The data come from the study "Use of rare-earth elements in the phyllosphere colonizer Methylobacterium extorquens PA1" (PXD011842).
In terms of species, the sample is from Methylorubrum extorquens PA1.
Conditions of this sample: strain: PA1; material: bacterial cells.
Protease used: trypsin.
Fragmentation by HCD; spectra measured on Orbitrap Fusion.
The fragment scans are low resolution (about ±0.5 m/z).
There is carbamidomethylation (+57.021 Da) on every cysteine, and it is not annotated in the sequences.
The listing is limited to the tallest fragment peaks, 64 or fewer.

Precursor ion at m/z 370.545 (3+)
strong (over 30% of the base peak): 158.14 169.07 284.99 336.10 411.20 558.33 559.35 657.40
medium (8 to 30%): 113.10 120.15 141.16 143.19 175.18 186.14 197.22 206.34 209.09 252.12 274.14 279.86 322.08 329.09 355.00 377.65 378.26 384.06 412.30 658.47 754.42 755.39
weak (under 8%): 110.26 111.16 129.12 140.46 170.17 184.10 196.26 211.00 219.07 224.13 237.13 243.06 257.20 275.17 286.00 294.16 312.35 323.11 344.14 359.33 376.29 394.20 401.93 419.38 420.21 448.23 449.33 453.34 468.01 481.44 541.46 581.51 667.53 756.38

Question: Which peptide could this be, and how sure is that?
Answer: NAGIPVFHVR (confidence 0.99)

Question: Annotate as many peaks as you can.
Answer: 120.15 [F immonium]; 158.14 [a2]; 169.07 [b2-NH3]; 175.18 [y1]; 186.14 [b2]; 206.34 [y3++]; 243.06 [b3]; 257.20 [y2-NH3]; 274.14 [y2]; 279.86 [y4++]; 329.09 [y5++]; 377.65 [y6++]; 394.20 [y3-NH3]; 411.20 [y3]; 412.30 [y3 M+1]; 453.34 [b5]; 558.33 [y4]; 559.35 [y4 M+1]; 657.40 [y5]; 754.42 [y6]; 755.39 [y6 M+1]

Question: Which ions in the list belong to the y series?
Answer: y1, y2, y3, y4, y5 and y6.

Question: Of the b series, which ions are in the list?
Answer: b2, b3 and b5.